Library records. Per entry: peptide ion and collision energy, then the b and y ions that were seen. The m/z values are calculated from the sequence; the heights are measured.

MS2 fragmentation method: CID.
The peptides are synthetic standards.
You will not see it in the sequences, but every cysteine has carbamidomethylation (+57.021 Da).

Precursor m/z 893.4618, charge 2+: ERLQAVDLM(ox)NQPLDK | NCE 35
472.277 6 y4
527.294 2 b4
598.331 2 b5
600.335 2 y5
657.827 1 b11++
694.348 1 y12++
697.399 5 b6
706.354 2 b12++
714.378 1 y6
750.890 2 y13++
762.896 2 b13++
812.426 20 b7
820.409 6 b14++
828.941 5 y14++
861.413 100 y7
925.510 3 b8
974.498 11 y8
1072.546 2 b9
1089.525 3 y9
1186.589 3 b10
1314.647 12 b11
1387.689 1 y12
1524.784 1 b13
1639.811 3 b14

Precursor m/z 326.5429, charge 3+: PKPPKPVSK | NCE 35
147.113 2 y1
215.637 32 y4++
226.155 31 b2
234.145 5 y2
274.681 53 b5++
279.684 1 y5++
333.213 2 y3
372.742 3 b7++
376.737 100 y7++
416.258 7 b8++
430.266 31 y4
440.784 9 y8++
548.355 2 b5
655.414 2 y6

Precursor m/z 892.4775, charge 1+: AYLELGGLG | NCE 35
416.250 3 y5
477.234 1 b4
545.293 4 y6
590.318 5 b5
647.340 6 b6
658.377 4 y7
704.361 16 b7
817.445 100 b8

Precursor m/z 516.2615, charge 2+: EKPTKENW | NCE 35
387.693 8 y6++
414.217 8 b7++
451.740 8 y7++
774.378 100 y6

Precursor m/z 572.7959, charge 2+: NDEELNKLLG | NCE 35
189.123 9 y2
230.077 2 b2
302.207 1 y3
359.120 2 b3
422.196 2 b7++
430.302 2 y4
478.738 29 b8++
488.162 4 b4
515.774 3 y9++
535.280 100 b9++
544.345 8 y5
601.246 3 b5
657.429 5 y6
715.289 4 b6
786.472 3 y7
843.384 8 b7
915.515 3 y8
956.468 50 b8

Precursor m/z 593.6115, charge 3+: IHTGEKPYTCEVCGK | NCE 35
251.150 23 b2
352.198 2 b3
364.165 2 y3
463.233 3 y4
557.239 9 y9++
621.286 3 y10++
714.318 25 y12++
752.307 2 y6
764.842 100 y13++
816.861 3 b14++
833.372 1 y14++
853.354 2 y7
1113.470 5 y9